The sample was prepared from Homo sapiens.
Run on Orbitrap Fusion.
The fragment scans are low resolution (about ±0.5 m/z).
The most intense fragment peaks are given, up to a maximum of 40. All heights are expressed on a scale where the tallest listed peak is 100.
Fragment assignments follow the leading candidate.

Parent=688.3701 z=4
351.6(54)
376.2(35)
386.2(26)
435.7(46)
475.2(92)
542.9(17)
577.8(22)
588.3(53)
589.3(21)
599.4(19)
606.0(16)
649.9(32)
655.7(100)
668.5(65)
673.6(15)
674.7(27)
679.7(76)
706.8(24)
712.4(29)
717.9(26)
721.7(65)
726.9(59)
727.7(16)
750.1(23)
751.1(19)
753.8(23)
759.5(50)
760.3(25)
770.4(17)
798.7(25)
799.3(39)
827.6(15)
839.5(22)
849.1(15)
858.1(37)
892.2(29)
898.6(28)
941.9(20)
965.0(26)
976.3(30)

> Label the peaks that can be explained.
ion	m/z
y1 +K[+229.1629]	376.2
y2 +V	475.2
y3 +L	588.3
y5 +NH	839.5
y12^2	726.9
y13^2 +S	770.4
y14^2 +G	798.7
y15^2 +W	892.2
y16^2 +V	941.9
b2^2 +[+229.1629]-K[+229.1629]D	351.6
b7^2	649.9
b9^2 +GG	706.8
b16^3	721.7
b17^3 +L	759.5
b3-98^2	386.2
b13-98^2	858.1
b4-98^2 or b3^2	435.7
y3 M+1	589.3

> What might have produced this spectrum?
[+229.1629]-K[+229.1629]DS[+79.9663]VWGSGGGQQSVNHLVK[+229.1629]
Reliability: 0.95
Also possible: [+229.1629]-K[+229.1629]DSVWGS[+79.9663]GGGQQSVNHLVK[+229.1629], 0.05

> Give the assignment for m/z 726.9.
Ion y12^2 is the peak at m/z 726.9: the last 12 residues (GGGQQSVNHLVK), charge 2+.

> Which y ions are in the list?
y1, y2, y3, y5, y12, y13, y14, y15 and y16.

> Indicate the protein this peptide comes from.
Programmed cell death protein 4 (PDCD4, Q53EL6), residues 311 to 329.